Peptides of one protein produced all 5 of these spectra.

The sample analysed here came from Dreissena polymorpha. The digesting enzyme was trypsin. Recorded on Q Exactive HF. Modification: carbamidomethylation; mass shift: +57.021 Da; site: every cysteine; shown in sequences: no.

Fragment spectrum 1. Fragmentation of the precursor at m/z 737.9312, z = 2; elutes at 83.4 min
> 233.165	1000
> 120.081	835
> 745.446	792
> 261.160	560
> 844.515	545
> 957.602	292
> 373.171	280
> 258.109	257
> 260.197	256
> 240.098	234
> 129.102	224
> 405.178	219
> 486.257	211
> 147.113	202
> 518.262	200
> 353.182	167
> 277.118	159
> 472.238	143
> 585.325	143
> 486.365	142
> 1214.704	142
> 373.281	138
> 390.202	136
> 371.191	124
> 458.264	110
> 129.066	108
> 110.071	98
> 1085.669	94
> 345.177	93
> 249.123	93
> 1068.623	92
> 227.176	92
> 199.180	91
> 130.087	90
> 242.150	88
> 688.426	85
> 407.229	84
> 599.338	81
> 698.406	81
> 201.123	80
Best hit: LFEQLVGSDLILK 0.99
Peaks accounted for:
> 233.165	1000 <a2>
> 120.081	835 <imm. F>
> 745.446	792 <y7>
> 261.160	560 <b2>
> 844.515	545 <y8>
> 957.602	292 <y9>
> 373.171	280 <internal GSDL>
> 258.109	257 <internal EQ>
> 260.197	256 <y2>
> 240.098	234 <internal EQ-H2O>
> 129.102	224 <y1-H2O>
> 405.178	219 <internal FEQ>
> 486.257	211 <unknown>
> 147.113	202 <y1>
> 518.262	200 <b4>
> 353.182	167 <internal EQL-H2O>
> 277.118	159 <internal FE>
> 472.238	143 <unknown>
> 585.325	143 <unknown>
> 486.365	142 <y4>
> 1214.704	142 <y11>
> 373.281	138 <y3>
> 390.202	136 <b3>
> 371.191	124 <internal EQL>
> 458.264	110 <unknown>
> 129.066	108 <unknown>
> 110.071	98 <unknown>
> 1085.669	94 <unknown>
> 345.177	93 <unknown>
> 249.123	93 <internal FE-CO>
> 1068.623	92 <y10-NH3>
> 227.176	92 <internal LI>
> 199.180	91 <internal LI-CO>
> 130.087	90 <y1-NH3>
> 242.150	88 <internal QL>
> 688.426	85 <y6>
> 407.229	84 <unknown>
> 599.338	81 <y11-NH3++>
> 698.406	81 <unknown>
> 201.123	80 <unknown>

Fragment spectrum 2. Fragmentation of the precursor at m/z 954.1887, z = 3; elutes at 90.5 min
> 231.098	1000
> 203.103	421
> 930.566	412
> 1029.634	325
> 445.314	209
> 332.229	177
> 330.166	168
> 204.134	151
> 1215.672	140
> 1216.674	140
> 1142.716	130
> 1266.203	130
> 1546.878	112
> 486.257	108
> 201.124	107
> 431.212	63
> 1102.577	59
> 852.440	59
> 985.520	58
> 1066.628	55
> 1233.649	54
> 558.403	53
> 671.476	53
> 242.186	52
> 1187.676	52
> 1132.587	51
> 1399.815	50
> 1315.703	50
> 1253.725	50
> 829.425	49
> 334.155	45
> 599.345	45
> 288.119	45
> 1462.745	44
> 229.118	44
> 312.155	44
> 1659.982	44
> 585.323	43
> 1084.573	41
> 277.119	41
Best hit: TEVTGEIDLDKLFEQLVGSDLILKGK 0.99
Peaks accounted for:
> 231.098	1000 <b2>
> 203.103	421 <a2>
> 930.566	412 <y9>
> 1029.634	325 <y10>
> 445.314	209 <y4>
> 332.229	177 <y3>
> 330.166	168 <b3>
> 204.134	151 <y2>
> 1215.672	140 <y22++>
> 1216.674	140 <unknown>
> 1142.716	130 <y11>
> 1266.203	130 <y23++>
> 1546.878	112 <y14>
> 486.257	108 <unknown>
> 201.124	107 <internal VT>
> 431.212	63 <b4>
> 1102.577	59 <unknown>
> 852.440	59 <unknown>
> 985.520	58 <b18-H2O++>
> 1066.628	55 <unknown>
> 1233.649	54 <unknown>
> 558.403	53 <y5>
> 671.476	53 <y6>
> 242.186	52 <internal KL>
> 1187.676	52 <unknown>
> 1132.587	51 <unknown>
> 1399.815	50 <y13>
> 1315.703	50 <unknown>
> 1253.725	50 <unknown>
> 829.425	49 <unknown>
> 334.155	45 <unknown>
> 599.345	45 <unknown>
> 288.119	45 <internal TGE>
> 1462.745	44 <unknown>
> 229.118	44 <internal EV>
> 312.155	44 <b3-H2O>
> 1659.982	44 <y15>
> 585.323	43 <unknown>
> 1084.573	41 <unknown>
> 277.119	41 <internal FE>

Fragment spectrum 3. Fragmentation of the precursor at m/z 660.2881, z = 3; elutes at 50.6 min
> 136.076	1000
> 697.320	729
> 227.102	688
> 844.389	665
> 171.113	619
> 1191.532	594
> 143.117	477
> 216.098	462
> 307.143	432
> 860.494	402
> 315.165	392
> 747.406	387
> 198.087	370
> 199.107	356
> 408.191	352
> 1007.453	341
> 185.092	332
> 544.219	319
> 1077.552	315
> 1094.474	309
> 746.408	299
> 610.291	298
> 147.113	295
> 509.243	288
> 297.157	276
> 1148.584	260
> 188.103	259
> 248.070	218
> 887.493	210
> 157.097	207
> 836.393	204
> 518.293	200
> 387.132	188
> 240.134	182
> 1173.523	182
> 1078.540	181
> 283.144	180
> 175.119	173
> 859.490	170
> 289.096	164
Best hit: NTVSCPEPSYFSTTTCK 0.99
Peaks accounted for:
> 136.076	1000 <imm. Y>
> 697.320	729 <y6>
> 227.102	688 <internal PE>
> 844.389	665 <y7>
> 171.113	619 <unknown>
> 1191.532	594 <y10>
> 143.117	477 <unknown>
> 216.098	462 <b2>
> 307.143	432 <y2>
> 860.494	402 <unknown>
> 315.165	392 <b3>
> 747.406	387 <unknown>
> 198.087	370 <b2-H2O>
> 199.107	356 <internal PE-CO>
> 408.191	352 <y3>
> 1007.453	341 <y8>
> 185.092	332 <internal PS>
> 544.219	319 <b5-H2O>
> 1077.552	315 <unknown>
> 1094.474	309 <y9>
> 746.408	299 <unknown>
> 610.291	298 <y5>
> 147.113	295 <y1>
> 509.243	288 <y4>
> 297.157	276 <b3-H2O>
> 1148.584	260 <unknown>
> 188.103	259 <a2>
> 248.070	218 <internal SC>
> 887.493	210 <unknown>
> 157.097	207 <internal PS-CO>
> 836.393	204 <unknown>
> 518.293	200 <unknown>
> 387.132	188 <internal CPE>
> 240.134	182 <unknown>
> 1173.523	182 <y10-H2O>
> 1078.540	181 <unknown>
> 283.144	180 <unknown>
> 175.119	173 <unknown>
> 859.490	170 <unknown>
> 289.096	164 <unknown>

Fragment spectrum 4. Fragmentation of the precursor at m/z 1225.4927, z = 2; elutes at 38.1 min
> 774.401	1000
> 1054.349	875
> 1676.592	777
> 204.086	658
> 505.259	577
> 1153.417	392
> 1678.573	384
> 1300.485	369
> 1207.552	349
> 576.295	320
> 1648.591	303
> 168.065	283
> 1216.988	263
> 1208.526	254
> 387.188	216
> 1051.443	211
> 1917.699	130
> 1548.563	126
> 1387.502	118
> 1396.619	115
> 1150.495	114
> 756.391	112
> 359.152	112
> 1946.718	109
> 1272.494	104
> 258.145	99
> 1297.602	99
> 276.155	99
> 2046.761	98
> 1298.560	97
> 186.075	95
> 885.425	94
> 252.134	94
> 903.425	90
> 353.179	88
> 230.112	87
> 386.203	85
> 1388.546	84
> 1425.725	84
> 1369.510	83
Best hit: RCGGCCTSDVFSCEPTATQEK 0.99
Peaks accounted for:
> 774.401	1000 <y7>
> 1054.349	875 <b9>
> 1676.592	777 <b14>
> 204.086	658 <unknown>
> 505.259	577 <y4>
> 1153.417	392 <b10>
> 1678.573	384 <unknown>
> 1300.485	369 <b11>
> 1207.552	349 <unknown>
> 576.295	320 <y5>
> 1648.591	303 <a14>
> 168.065	283 <unknown>
> 1216.988	263 <precursor-NH3++>
> 1208.526	254 <unknown>
> 387.188	216 <y3-NH3>
> 1051.443	211 <unknown>
> 1917.699	130 <unknown>
> 1548.563	126 <unknown>
> 1387.502	118 <b12>
> 1396.619	115 <y12>
> 1150.495	114 <y10>
> 756.391	112 <y7-H2O>
> 359.152	112 <internal TQE>
> 1946.718	109 <unknown>
> 1272.494	104 <a11>
> 258.145	99 <y2-H2O>
> 1297.602	99 <unknown>
> 276.155	99 <y2>
> 2046.761	98 <b18>
> 1298.560	97 <unknown>
> 186.075	95 <unknown>
> 885.425	94 <y8-H2O>
> 252.134	94 <unknown>
> 903.425	90 <y8>
> 353.179	88 <unknown>
> 230.112	87 <internal TQ>
> 386.203	85 <y3-H2O>
> 1388.546	84 <unknown>
> 1425.725	84 <unknown>
> 1369.510	83 <b12-H2O>

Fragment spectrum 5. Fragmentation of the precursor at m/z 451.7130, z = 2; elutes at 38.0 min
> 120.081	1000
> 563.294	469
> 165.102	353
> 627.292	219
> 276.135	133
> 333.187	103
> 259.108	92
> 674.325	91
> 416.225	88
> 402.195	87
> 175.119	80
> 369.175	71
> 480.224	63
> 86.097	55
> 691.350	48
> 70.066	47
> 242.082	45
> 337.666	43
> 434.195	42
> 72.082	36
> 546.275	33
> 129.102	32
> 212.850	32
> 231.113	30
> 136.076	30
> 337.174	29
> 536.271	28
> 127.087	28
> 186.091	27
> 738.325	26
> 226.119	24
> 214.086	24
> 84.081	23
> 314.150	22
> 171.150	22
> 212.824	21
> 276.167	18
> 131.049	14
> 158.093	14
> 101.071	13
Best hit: FQFM[+15.9949]GTR 0.99
Peaks accounted for:
> 120.081	1000 <imm. F>
> 563.294	469 <y5-CH4SO>
> 165.102	353 <unknown>
> 627.292	219 <y5>
> 276.135	133 <b2>
> 333.187	103 <y3>
> 259.108	92 <b2-NH3>
> 674.325	91 <unknown>
> 416.225	88 <y4-CH4SO>
> 402.195	87 <unknown>
> 175.119	80 <y1>
> 369.175	71 <y6-H2O++>
> 480.224	63 <y4>
> 86.097	55 <unknown>
> 691.350	48 <y6-CH4SO>
> 70.066	47 <unknown>
> 242.082	45 <unknown>
> 337.666	43 <unknown>
> 434.195	42 <unknown>
> 72.082	36 <unknown>
> 546.275	33 <unknown>
> 129.102	32 <unknown>
> 212.850	32 <unknown>
> 231.113	30 <unknown>
> 136.076	30 <unknown>
> 337.174	29 <unknown>
> 536.271	28 <unknown>
> 127.087	28 <unknown>
> 186.091	27 <unknown>
> 738.325	26 <y6-NH3>
> 226.119	24 <unknown>
> 214.086	24 <unknown>
> 84.081	23 <unknown>
> 314.150	22 <y5++>
> 171.150	22 <unknown>
> 212.824	21 <unknown>
> 276.167	18 <y2>
> 131.049	14 <unknown>
> 158.093	14 <y1-NH3>
> 101.071	13 <imm. Q>

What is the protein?
Platelet-derived growth factor (PDGF) family profile domain-containing protein (DPMN_116218, A0A9D4QTC7).

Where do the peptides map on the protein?
RCGGCCTSDVFSCEPTATQEK (109-129), FQFMGTR (146-152), NTVSCPEPSYFSTTTCK (218-234), TEVTGEIDLDKLFEQLVGSDLILKGK (239-264), LFEQLVGSDLILK (250-262).

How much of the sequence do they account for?
Coverage: 71 of 363 residues, 20%.